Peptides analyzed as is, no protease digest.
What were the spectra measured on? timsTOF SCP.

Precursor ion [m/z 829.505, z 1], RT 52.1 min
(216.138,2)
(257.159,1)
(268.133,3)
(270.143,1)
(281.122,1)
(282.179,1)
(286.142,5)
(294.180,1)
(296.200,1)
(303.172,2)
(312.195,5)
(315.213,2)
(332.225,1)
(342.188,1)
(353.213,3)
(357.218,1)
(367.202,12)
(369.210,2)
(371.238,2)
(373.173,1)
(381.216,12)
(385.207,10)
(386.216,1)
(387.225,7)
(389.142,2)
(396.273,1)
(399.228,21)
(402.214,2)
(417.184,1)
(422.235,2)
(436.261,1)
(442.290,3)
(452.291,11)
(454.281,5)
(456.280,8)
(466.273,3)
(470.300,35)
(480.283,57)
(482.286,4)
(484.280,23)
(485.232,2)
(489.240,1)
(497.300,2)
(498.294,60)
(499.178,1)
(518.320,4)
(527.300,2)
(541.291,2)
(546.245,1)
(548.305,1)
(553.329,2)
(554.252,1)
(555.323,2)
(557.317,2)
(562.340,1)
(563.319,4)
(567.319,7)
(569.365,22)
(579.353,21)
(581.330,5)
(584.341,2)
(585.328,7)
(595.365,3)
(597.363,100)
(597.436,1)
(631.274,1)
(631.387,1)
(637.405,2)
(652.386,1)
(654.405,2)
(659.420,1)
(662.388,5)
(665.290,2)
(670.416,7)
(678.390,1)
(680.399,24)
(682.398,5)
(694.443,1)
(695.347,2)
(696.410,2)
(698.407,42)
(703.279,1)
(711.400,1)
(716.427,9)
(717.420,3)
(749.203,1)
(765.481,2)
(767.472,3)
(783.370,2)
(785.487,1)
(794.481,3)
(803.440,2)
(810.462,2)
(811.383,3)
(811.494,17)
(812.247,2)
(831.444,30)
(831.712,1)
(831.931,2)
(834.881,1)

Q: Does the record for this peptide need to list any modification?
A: None.

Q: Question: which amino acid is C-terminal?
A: Leucine or isoleucine, i.e. L/I.

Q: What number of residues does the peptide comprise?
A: It has 8 residues.

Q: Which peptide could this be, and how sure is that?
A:
1. LPTSVVTI - 98%

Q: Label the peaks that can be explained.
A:
597.363,b6
498.294,b5
480.283,b5-H2O
698.407,b7
470.300,a5
680.399,b7-H2O
484.280,int. PTSVV
569.365,a6
579.353,b6-H2O
399.228,b4
811.494,prec-H2O
381.216,b4-H2O
385.207,int. PTSV
716.427,y7
585.328,int. PTSVVT
670.416,a7
387.225,int. TSVV
312.195,b3
286.142,int. PTS
518.320,y5
717.420,y7 13C
268.133,int. PTS-H2O
386.216,int. PTSV 13C
332.225,y3